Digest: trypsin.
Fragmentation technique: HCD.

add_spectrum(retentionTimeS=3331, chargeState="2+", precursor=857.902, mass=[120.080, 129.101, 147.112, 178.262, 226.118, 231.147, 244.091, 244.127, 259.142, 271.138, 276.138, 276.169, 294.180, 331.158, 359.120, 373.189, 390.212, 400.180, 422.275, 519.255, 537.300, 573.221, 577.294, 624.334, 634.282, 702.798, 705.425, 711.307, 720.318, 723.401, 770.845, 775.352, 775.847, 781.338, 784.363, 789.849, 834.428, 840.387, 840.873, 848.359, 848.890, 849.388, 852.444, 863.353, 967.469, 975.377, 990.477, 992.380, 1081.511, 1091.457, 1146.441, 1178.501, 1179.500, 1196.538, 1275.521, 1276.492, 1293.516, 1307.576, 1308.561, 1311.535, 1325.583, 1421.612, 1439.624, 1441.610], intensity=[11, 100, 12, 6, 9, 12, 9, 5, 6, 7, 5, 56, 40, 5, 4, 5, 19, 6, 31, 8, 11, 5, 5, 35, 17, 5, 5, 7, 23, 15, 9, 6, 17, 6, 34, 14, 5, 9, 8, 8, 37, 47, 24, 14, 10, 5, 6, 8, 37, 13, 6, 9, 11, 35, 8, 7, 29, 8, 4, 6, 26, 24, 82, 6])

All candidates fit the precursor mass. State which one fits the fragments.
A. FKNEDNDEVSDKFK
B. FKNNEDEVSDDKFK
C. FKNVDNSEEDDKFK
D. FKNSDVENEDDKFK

Candidate A. Matched b and y ions per candidate: 24 for A, 15 for B, 14 for C and 14 for D.

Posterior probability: 99%
Identified fragments: 129.101 y1-H2O; 1439.624 y12; 276.169 b2; 849.388 parent-NH3^2; 294.180 y2; 848.890 parent-H2O^2; 1081.511 y9; 624.334 y5; 1196.538 y10; 784.363 y13^2; 422.275 y3; 1293.516 b11; 1325.583 y11; 852.444 y7; 1421.612 b12; 720.318 y12^2; 390.212 b3; 634.282 b5; 775.847 b13-H2O^2; 723.401 y6; 863.353 b7; 1091.457 b9; 147.112 y1; 1179.500 y10-NH3; 120.080 Imm-F; 537.300 y4; 967.469 y8; 1178.501 b10; 244.091 internal-NE; 1307.576 y11-H2O; 519.255 b4; 1275.521 b11-H2O; 711.307 b12^2; 1276.492 b11-NH3; 775.352 y13-H2O^2; 259.142 b2-NH3; 244.127 internal-DK; 331.158 internal-SDK; 702.798 b12-NH3^2; 373.189 b3-NH3; 834.428 y7-H2O; 1308.561 y11-NH3; 359.120 internal-NED